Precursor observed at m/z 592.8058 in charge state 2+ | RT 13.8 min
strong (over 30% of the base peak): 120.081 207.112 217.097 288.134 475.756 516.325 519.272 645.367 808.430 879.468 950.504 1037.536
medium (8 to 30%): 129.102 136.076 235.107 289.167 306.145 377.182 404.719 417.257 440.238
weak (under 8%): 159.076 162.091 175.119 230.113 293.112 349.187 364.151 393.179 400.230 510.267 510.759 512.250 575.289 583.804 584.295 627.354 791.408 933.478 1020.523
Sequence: FSAAYEVKNR [near certain]
Modified residues: none; Precursor mass error: -1.3 ppm; Cleavages seen: 8 of 9; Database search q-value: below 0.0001; Protein's organism: Akkermansia muciniphila; Measured neutral mass: 1183.597 Da; Residues the ladder does not order: K8-N9
Matched peaks: imm. F = 120.081, imm. Y = 136.076, SA internal = 159.076, y1+ = 175.119, a2+ = 207.112, b2-H2O+ = 217.097, SAA internal = 230.113, b2+ = 235.107, b3-H2O+ = 288.134, YE internal = 293.112, b3+ = 306.145, a4+ = 349.187, AYE internal = 364.151, b4+ = 377.182, SAAY internal = 393.179, y3-NH3+ = 400.230, y6++ = 404.719, y3+ = 417.257, y7++ = 440.238, y8++ = 475.756, y9-H2O++ = 510.267, y9-NH3++ = 510.759, y4+ = 516.325, y9++ = 519.272, p-H2O++ = 583.804, p-NH3++ = 584.295, y5-H2O+ = 627.354, y5+ = 645.367, y6-NH3+ = 791.408, y6+ = 808.430, y7+ = 879.468, y8-NH3+ = 933.478, y8+ = 950.504, y9+ = 1037.536

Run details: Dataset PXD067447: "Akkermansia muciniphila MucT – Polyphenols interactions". The sample comes from Akkermansia muciniphila ATCC BAA-835. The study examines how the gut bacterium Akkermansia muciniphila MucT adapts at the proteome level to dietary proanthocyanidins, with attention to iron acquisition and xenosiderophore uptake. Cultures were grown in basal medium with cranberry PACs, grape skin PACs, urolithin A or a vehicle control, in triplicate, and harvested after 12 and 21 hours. Experimental condition: strain: MucT (ATCC BAA-835); material: cells; medium: basal medium; treatment: vehicle control; time: 21 h. Peptides were produced with trypsin as the protease. Instrument: Orbitrap Exploris 480; fragmentation: HCD.